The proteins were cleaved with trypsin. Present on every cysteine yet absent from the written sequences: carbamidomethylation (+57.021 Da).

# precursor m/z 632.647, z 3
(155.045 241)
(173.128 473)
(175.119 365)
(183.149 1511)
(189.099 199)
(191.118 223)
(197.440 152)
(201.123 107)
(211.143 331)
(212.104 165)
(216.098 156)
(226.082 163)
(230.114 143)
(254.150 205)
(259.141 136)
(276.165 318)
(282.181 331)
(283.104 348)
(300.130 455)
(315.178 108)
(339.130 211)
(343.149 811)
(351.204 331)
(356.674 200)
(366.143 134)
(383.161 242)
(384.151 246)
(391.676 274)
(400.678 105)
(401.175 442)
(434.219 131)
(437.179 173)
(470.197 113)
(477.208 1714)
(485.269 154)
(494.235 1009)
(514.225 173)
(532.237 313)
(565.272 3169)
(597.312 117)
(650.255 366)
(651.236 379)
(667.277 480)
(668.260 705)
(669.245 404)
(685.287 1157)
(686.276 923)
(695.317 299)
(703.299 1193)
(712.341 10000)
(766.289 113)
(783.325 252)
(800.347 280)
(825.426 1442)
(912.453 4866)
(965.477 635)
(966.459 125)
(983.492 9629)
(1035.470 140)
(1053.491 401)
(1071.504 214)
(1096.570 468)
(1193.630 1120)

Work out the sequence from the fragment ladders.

Precursor record: m/z 632.647 | charge 3+ | neutral mass 1894.919 Da.

The y ions, taken from the C-terminus, build up from water plus a proton (19.018):
y1 175.119: +156.101 = R
y2 276.165: +101.046 = T
y 494.235: +218.070 = tentatively A + M(+15.99), or M + S, order unknown
y 565.272: +71.037 = A
y 712.341: +147.069 = F
y 825.426: +113.085 = L/I
y 912.453: +87.027 = S
y 983.492: +71.039 = A
y 1096.570: +113.078 = L/I
y 1193.630: +97.060 = P
Spacing between the final y ion and MH+: 702.30 = a gap that this step does not resolve

b series, reading in from the N-terminus, initial value a proton (1.007):
b 300.130: +299.123 = a gap that this step does not resolve
b 401.175: +101.045 = T
b 703.299: +302.124 = a gap that this step does not resolve
b 800.347: +97.048 = P
b 1071.504: +271.157 = a gap that this step does not resolve

Together the steps give <299.123>T<302.124>PLASLFA<218.070>TR, with each open stretch written as its mass. L is written for L/I.

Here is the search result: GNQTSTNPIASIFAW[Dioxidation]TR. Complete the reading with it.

GNQ accounts for the 299.123 gap (calc. 299.123).
STN accounts for the 302.124 gap (calc. 302.123).
W[Dioxidation] accounts for the 218.070 gap (calc. 218.069).
Total: 1894.917 Da calculated, 1894.919 Da from the precursor.

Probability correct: 90%
Peak annotations: b2-NH3 (155.045); internal SI-CO (173.128); y1 (175.119); internal PI-CO (183.149); internal SI (201.123); internal PI (211.143); internal NP (212.104); internal TN (216.098); internal QT (230.114); y2-NH3 (259.141); y2 (276.165); internal PIA (282.181); b3-NH3 (283.104); b3 (300.130); y5(2+) (356.674); b4-NH3 (384.151); b4 (401.175); internal FAW[Dioxidation] (437.179); b5-H2O (470.197); y3-NH3 (477.208); y3 (494.235); y4 (565.272); y10(2+) (597.312); b7-H2O (685.287); b7-NH3 (686.276); y5-NH3 (695.317); b7 (703.299); y5 (712.341); b8-NH3 (783.325); b8 (800.347); y6 (825.426); y7 (912.453); y8-H2O (965.477); b10-H2O (966.459); y8 (983.492); b11-H2O (1053.491); b11 (1071.504); y9 (1096.570); y10 (1193.630)